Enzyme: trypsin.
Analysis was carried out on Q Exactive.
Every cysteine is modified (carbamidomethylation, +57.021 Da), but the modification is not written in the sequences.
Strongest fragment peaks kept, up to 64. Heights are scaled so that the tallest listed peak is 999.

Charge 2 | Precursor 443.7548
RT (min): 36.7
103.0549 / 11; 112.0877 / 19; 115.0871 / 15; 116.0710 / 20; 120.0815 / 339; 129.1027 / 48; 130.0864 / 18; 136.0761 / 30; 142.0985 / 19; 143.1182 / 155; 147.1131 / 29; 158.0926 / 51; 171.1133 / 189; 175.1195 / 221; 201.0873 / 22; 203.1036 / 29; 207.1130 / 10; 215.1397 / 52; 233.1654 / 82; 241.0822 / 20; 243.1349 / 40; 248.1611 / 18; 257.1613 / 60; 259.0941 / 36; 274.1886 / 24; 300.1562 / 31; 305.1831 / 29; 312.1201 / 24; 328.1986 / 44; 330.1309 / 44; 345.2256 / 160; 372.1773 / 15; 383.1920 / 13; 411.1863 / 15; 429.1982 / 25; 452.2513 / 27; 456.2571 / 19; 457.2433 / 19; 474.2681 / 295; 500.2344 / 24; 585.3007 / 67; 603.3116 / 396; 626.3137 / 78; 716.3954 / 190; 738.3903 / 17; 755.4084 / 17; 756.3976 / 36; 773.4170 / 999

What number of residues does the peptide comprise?
It has 8 residues.

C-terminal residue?
Arginine, symbol R.

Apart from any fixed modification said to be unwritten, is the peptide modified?
Nope.

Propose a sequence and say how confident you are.
1. IGLEEAVR 99%

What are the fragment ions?
175.1195 y1, 274.1886 y2, 345.2256 y3, 474.2681 y4, 603.3116 y5, 716.3954 y6, 773.4170 y7, 171.1133 b2, 158.0926 y1-NH3, 257.1613 y2-NH3, 328.1986 y3-NH3, 456.2571 y4-H2O, 457.2433 y4-NH3, 585.3007 y5-H2O, 755.4084 y7-H2O, 756.3976 y7-NH3, 143.1182 a2, 201.0873 int(EA), 215.1397 int(LE-CO), 241.0822 int(EE-H2O), 243.1349 int(LE), 259.0941 int(EE), 300.1562 int(GLE), 312.1201 int(EEA-H2O), 330.1309 int(EEA), 372.1773 int(LEE), 429.1982 int(GLEE), 112.0877 Imm-R-NH3

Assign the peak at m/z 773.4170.
What appears at m/z 773.4170 is y7, namely the last 7 residues (GLEEAVR), charge 1+.

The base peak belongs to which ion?
The ion observed at m/z 773.4170 is y7. It represents the last 7 residues (GLEEAVR), charge 1+.

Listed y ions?
y1, y2, y3, y4, y5, y6 and y7.